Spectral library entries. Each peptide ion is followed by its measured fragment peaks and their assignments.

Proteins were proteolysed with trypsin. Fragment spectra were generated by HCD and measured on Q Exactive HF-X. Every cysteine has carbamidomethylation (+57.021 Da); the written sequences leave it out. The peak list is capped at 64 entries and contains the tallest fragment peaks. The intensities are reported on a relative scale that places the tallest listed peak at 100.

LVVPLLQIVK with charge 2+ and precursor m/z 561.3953
104.054: 3,
120.083: 7,
129.104: 7 y1-H2O,
130.088: 3 y1-NH3,
131.083: 3,
136.077: 3,
147.115: 9 y1,
159.079: 7,
173.131: 6,
175.122: 6,
183.152: 4 internal PL-CO,
185.168: 57 a2,
187.110: 2,
193.125: 6,
197.131: 3 internal VP,
200.204: 5,
201.126: 11,
211.147: 5 internal PL,
213.163: 100 b2,
217.140: 2,
218.214: 2,
229.122: 3,
233.168: 4,
242.153: 3 internal LQ,
246.184: 3 y2,
254.153: 8,
260.200: 3,
267.209: 2,
300.945: 10,
309.159: 2,
312.234: 7 b3,
324.232: 3 internal PLL,
341.186: 3,
359.199: 3,
359.269: 2 y3,
391.244: 5,
405.782: 44 y7++,
418.801: 3,
435.278: 9,
452.291: 13 internal PLLQ,
455.317: 10 y8++,
487.329: 4 y4,
537.383: 3,
543.344: 2,
550.304: 9,
565.378: 14 internal PLLQI,
600.417: 10 y5,
636.450: 2,
663.392: 21,
664.434: 8,
665.448: 2,
673.302: 2,
709.296: 5,
709.800: 7,
713.504: 7 y6,
762.461: 13,
810.380: 3,
810.556: 74 y7,
849.492: 24,
860.474: 5,
909.628: 20 y8,
962.574: 5,
963.590: 2,
1008.691: 2 y9
P(correct): 99%

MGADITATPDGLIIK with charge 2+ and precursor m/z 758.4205
101.073: 7,
104.055: 20 Imm-M,
120.083: 45,
125.073: 8,
129.104: 19 y1-H2O,
130.088: 13 y1-NH3,
147.115: 24 y1,
171.115: 22 internal GL,
183.152: 12,
189.072: 32 b2,
199.111: 43,
199.183: 13,
201.090: 10,
201.126: 9,
217.140: 14,
244.096: 16 internal GAD,
245.135: 8,
256.148: 21,
260.110: 27 b3,
260.201: 21 y2,
284.144: 34,
284.198: 8 internal GLI,
312.196: 35,
329.190: 11,
357.182: 16 internal GADI,
371.176: 9,
373.285: 12 y3,
375.138: 94 b4,
383.199: 12 internal PDGL,
397.227: 10,
443.201: 9,
460.229: 41 a5,
465.781: 10,
476.190: 8,
488.224: 15 b5,
496.285: 12 internal PDGLI,
543.324: 46,
543.404: 8,
571.264: 10 b6-H2O,
644.275: 11,
655.005: 14,
655.338: 11,
727.386: 9,
728.469: 12,
755.477: 62 y7,
769.419: 8,
829.503: 20,
840.434: 17,
842.413: 9,
843.412: 12,
856.526: 37 y8,
927.564: 47 y9,
930.556: 24,
933.478: 8,
942.481: 7,
955.467: 11,
972.996: 7,
982.004: 43,
1010.602: 8 y10-H2O,
1013.523: 8,
1028.613: 100 y10,
1134.647: 19,
1141.719: 14,
1256.733: 12 y12
P(correct): 99%

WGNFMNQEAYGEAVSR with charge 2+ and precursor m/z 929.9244
103.281: 43,
103.289: 8,
103.391: 11,
120.083: 12 Imm-F,
130.067: 8,
132.083: 7,
133.088: 12,
159.094: 60 Imm-W,
175.121: 73 y1,
187.147: 10,
215.142: 13,
234.128: 15 internal NF-CO,
244.112: 23 b2,
262.123: 11 internal NF,
262.155: 48 y2,
300.953: 7,
319.145: 17 internal GNF,
341.129: 17 b3-NH3,
357.160: 8,
358.156: 68 b3,
359.269: 9,
361.224: 21 y3,
385.250: 10,
432.263: 45 y4,
450.186: 8 internal GNFM,
460.205: 16,
474.298: 19,
477.231: 32 a4,
484.319: 14,
488.200: 9 b4-NH3,
505.227: 25 b4,
543.240: 11,
560.273: 11,
561.308: 14 y5,
589.332: 11,
618.330: 83 y6,
619.233: 10,
619.344: 13,
636.268: 19 b5,
685.351: 8,
702.414: 16,
716.261: 7,
733.282: 14 b6-NH3,
750.317: 9 b6,
781.395: 70 y7,
784.424: 9,
852.433: 85 y8,
861.339: 13 b7-NH3,
878.375: 7 b7,
885.526: 19,
912.899: 14,
913.384: 11,
921.414: 32 precursor-NH3++,
963.466: 10 y9-H2O,
981.477: 84 y9,
990.385: 9 b8-NH3,
1092.509: 14 y10-NH3,
1109.538: 53 y10,
1206.555: 16 y11-NH3,
1223.581: 100 y11,
1312.658: 8,
1337.608: 7 y12-NH3,
1354.625: 63 y12,
1501.698: 21 y13
P(correct): 99%

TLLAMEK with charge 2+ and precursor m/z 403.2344
101.073: 8,
104.055: 3 Imm-M,
120.083: 4,
129.104: 4 y1-H2O,
130.088: 3 y1-NH3,
142.125: 2,
143.120: 4,
147.115: 7 y1,
157.136: 1 internal LA-CO,
169.137: 2,
175.093: 1 internal AM-CO,
175.121: 5,
177.105: 1,
185.131: 4 internal LA,
187.147: 100 a2,
197.131: 1 b2-H2O,
199.183: 2 internal LL-CO,
203.088: 2 internal AM,
215.142: 20 b2,
221.132: 29,
227.179: 1 internal LL,
228.138: 1,
232.143: 2,
233.098: 1 internal ME-CO,
233.168: 2,
240.138: 2,
249.127: 7,
258.148: 7 y2-H2O,
261.094: 4 internal ME,
271.152: 2,
276.159: 11 y2,
300.939: 2,
314.181: 1,
316.174: 4 internal LAM,
328.227: 1 b3,
331.213: 2,
332.132: 2 internal AME,
407.202: 12 y3,
417.227: 2,
428.233: 2,
445.263: 12,
478.240: 20 y4,
558.344: 28,
573.316: 1 y5-H2O,
591.325: 48 y5,
593.324: 1,
690.377: 1,
691.379: 6,
704.413: 4 y6
P(correct): 99%

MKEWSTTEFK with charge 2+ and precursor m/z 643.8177
102.057: 6 Imm-E,
104.055: 8 Imm-M,
110.073: 6,
120.083: 6 Imm-F,
129.104: 100 y1-H2O,
130.088: 6 y1-NH3,
136.078: 4,
147.115: 13 y1,
175.123: 5,
181.100: 3,
186.126: 6,
187.147: 4,
199.111: 6,
201.126: 20,
204.137: 7,
215.122: 4,
215.145: 3,
216.102: 5,
229.121: 14,
240.139: 3,
260.147: 16 b2,
260.200: 8,
285.163: 6,
286.143: 7,
294.186: 22 y2,
300.935: 4,
303.207: 8,
342.207: 14,
365.225: 5,
366.227: 8,
371.184: 4 b3-H2O,
383.236: 5,
384.234: 13,
389.191: 15 b3,
402.241: 4,
427.162: 4,
440.292: 4,
441.294: 11,
458.303: 29,
459.307: 70,
469.324: 4,
478.311: 3,
479.312: 14,
497.321: 6,
517.281: 9,
524.287: 3,
525.283: 3,
562.297: 4,
578.296: 17 y9++,
606.270: 5,
625.315: 5,
625.437: 6,
626.338: 4,
634.823: 3,
682.336: 4,
694.866: 7,
712.362: 15 y6,
746.425: 8,
787.426: 6,
898.443: 23 y7,
937.390: 3,
1009.475: 7 y8-H2O,
1027.487: 36 y8,
1155.591: 4 y9
P(correct): 99%

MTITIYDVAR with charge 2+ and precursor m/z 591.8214
104.055: 11 Imm-M,
110.073: 1,
112.078: 2,
117.093: 2,
120.083: 5,
129.104: 20,
130.089: 3,
131.072: 7,
133.088: 100,
136.078: 3 Imm-Y,
143.120: 9 internal VA-CO,
147.115: 3,
157.100: 2,
160.081: 18,
169.136: 2,
171.115: 5 internal VA,
175.099: 4,
175.122: 6 y1,
177.115: 26,
183.152: 4,
187.147: 14 internal TI-CO,
197.132: 4 internal TI-H2O,
201.127: 2,
205.104: 17 a2,
215.088: 18 b2-H2O,
215.142: 11 internal TI,
217.139: 3,
221.141: 3,
226.057: 2,
233.099: 19 b2,
245.134: 2,
246.160: 1 y2,
249.163: 3,
260.147: 2,
298.180: 3 internal TIT-H2O,
300.923: 2,
310.218: 2,
316.191: 3 internal TIT,
328.173: 10 b3-H2O,
345.229: 12 y3,
346.186: 2 b3,
375.222: 2,
391.240: 4,
411.214: 2,
429.224: 8 b4-H2O,
447.232: 4 b4,
460.259: 8 y4,
502.275: 1,
524.300: 1,
588.381: 2,
623.323: 32 y5,
626.383: 2,
734.395: 3,
736.408: 23 y6,
797.966: 2,
804.456: 2,
837.458: 49 y7,
864.460: 1,
897.465: 3,
898.461: 4,
908.519: 1,
950.545: 23 y8,
1011.554: 2,
1051.593: 8 y9
P(correct): 99%